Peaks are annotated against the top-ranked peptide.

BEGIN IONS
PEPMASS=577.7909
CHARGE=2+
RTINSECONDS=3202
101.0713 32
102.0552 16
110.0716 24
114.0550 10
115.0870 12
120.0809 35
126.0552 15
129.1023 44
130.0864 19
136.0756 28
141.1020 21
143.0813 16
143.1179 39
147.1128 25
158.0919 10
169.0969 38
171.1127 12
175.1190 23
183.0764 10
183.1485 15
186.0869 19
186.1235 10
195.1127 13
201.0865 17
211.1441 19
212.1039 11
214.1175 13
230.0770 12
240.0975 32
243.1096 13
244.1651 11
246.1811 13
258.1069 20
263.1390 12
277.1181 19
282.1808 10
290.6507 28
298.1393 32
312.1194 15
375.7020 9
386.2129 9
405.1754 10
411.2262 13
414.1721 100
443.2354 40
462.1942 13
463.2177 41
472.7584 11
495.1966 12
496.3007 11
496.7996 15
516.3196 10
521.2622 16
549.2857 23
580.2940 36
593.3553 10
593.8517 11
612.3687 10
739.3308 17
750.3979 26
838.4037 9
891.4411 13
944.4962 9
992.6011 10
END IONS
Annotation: 175.1190 = y1 +R; 386.2129 = y4 +GPG; 443.2354 = y5 +G; 580.2940 = y6 +H; 290.6507 = y6^2; 750.3979 = y8 +GI; 375.7020 = y8^2; 521.2622 = y11^2 +SGF; 114.0550 = b1 +(ac)-A; 201.0865 = b2 +S; 258.1069 = b3 +G; 405.1754 = b4 +F; 462.1942 = b5 +G; 158.0919 = y1-17; 183.0764 = b2-18; 240.0975 = b3-18; 212.1039 = int GGP; 110.0716 = immonium H; 120.0809 = immonium F
Likeliest peptide: (ac)-ASGFGIHGGPGR [0.99]
Chemical formula: C50H75N17O15
Calculated mass: 1153.5629 Da
Precursor error: +3.8 ppm
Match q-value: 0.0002
Species: Chlorella vulgaris

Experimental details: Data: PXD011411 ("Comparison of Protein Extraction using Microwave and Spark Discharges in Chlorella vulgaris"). Taxonomy: Chlorella vulgaris. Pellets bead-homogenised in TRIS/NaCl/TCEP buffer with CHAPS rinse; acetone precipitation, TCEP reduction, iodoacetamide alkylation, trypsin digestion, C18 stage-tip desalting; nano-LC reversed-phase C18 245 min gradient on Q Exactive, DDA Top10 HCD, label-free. Recorded for this sample: material: whole cells; treatment: spark discharge; extract: pellet; time: directly processed. The proteins had been digested by trypsin. The peptide ions were fragmented by HCD; the mass spectrometer was Q Exactive.